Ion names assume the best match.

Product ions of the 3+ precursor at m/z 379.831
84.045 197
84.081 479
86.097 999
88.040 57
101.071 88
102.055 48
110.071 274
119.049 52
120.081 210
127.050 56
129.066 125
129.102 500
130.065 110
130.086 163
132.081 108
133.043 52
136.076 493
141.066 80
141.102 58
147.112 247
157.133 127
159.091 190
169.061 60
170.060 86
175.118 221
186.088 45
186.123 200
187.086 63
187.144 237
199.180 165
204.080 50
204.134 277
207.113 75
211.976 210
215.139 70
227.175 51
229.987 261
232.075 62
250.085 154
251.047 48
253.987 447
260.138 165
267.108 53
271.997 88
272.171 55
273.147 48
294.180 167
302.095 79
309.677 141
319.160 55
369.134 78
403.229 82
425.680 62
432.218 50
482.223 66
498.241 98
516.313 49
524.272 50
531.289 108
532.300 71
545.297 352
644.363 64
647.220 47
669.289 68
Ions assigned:
147.11: y1 +K
204.13: y2 +G
319.16: y3 +N(+0.98)
482.22: y4 +Y
425.68: y7++ +C(+57.02)AH
129.10: y1-H2O
130.09: y1-NH3
186.12: y2-H2O
260.14: a2
369.13: internal C(+57.02)AH
84.08: imm K-NH3
110.07: imm H
133.04: imm C(cam)
136.08: imm Y
159.09: imm W
Proposed peptide: TWC(+57.02)AHYN(+0.98)GK (confidence 0.90)
Elemental formula: C50H68N14O15S
Bonds covered: 5 of 8
Order not shown by the fragments: T1-W2, C3-H5

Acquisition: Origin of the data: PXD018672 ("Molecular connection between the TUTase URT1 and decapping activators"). Sampled organism(s): Arabidopsis thaliana. The enzyme used for digestion was trypsin.